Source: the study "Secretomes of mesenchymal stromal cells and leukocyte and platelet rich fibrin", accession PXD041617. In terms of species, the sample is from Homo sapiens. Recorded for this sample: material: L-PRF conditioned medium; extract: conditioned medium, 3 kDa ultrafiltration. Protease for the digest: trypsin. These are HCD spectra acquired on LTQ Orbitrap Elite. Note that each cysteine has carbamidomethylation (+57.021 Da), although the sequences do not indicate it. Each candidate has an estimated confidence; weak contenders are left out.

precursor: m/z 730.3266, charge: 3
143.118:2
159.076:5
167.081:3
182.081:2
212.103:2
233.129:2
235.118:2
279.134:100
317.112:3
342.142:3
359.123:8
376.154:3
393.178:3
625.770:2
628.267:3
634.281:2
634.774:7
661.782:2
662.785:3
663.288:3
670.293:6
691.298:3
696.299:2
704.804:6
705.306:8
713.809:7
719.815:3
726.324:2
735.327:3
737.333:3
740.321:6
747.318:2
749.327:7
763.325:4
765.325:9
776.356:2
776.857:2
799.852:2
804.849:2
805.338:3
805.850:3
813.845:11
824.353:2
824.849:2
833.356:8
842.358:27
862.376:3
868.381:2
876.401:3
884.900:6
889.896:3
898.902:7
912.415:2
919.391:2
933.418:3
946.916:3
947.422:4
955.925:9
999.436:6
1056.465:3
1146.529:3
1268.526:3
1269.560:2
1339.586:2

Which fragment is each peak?
279.134 y2, 842.358 b19^2+, 813.845 b18^2+, 955.925 b21^2+, 765.325 b9, 705.306 b16-H2O^2+ 13C, 749.327 b17^2+, 898.902 b20^2+, 713.809 b16^2+, 634.774 b14^2+, 704.804 b16-H2O^2+, 670.293 b15^2+, 740.321 b17-H2O^2+, 999.436 b11, 159.076 b2, 947.422 b21-H2O^2+ 13C, 393.178 y3, 1268.526 b14, 805.338 b18-NH3^2+, 376.154 y3-NH3, 889.896 b20-H2O^2+, 737.333 a9, 946.916 b21-H2O^2+, 862.376 b10, 628.267 b8, 342.142 b5-H2O, 1056.465 b12, 182.081 y1, 804.849 b18-H2O^2+, 1339.586 b15, 625.770 b14-H2O^2+, 212.103 int(NP), 661.782 b15-NH3^2+, 747.318 b9-H2O, 235.118 int(HP)

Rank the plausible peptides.
TGSGGPGNHPHGPDASAEGLNPY [confident]

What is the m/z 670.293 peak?
m/z 670.293 corresponds to b15^2+, i.e. the first 15 residues (TGSGGPGNHPHGPDA), charge 2+.

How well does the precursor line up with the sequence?
Taking 730.3263 as the calculated m/z, the error equals +0.5 ppm.

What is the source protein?
Fermitin family homolog 3 (FERMT3, Q86UX7), residues 482 to 504.